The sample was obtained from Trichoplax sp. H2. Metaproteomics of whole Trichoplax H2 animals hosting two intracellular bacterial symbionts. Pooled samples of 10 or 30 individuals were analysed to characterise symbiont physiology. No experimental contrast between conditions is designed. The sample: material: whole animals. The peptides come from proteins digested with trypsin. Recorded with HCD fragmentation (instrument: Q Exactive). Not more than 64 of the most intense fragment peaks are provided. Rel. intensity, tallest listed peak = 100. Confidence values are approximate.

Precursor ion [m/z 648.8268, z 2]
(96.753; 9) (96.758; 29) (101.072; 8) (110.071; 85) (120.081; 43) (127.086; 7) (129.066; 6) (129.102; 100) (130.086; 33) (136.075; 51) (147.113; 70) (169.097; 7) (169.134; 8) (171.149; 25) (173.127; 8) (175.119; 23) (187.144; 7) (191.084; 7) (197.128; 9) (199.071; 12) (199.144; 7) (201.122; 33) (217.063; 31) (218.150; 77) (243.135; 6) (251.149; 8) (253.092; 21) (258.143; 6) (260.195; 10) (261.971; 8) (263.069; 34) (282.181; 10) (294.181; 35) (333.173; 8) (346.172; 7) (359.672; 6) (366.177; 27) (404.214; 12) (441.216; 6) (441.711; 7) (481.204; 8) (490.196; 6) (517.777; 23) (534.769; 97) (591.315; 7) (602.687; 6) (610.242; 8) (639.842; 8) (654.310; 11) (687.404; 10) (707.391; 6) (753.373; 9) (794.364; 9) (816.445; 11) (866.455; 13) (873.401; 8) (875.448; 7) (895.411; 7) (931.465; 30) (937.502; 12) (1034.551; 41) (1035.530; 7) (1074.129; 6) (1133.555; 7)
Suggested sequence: DIHDELAVADAK - 99%
Assigned peaks:
110.071: immonium H
129.102: y1-H2O+
130.086: y1-NH3+
147.113: y1+
201.122: a2+
218.150: y2+
243.135: int. EL
251.149: int. IH
253.092: int. HD
333.173: y3+
366.177: b3+
404.214: y4+
481.204: b4+
534.769: y10++
591.315: y11++
610.242: b5+
687.404: y7+
794.364: b7+
816.445: y8+
931.465: y9+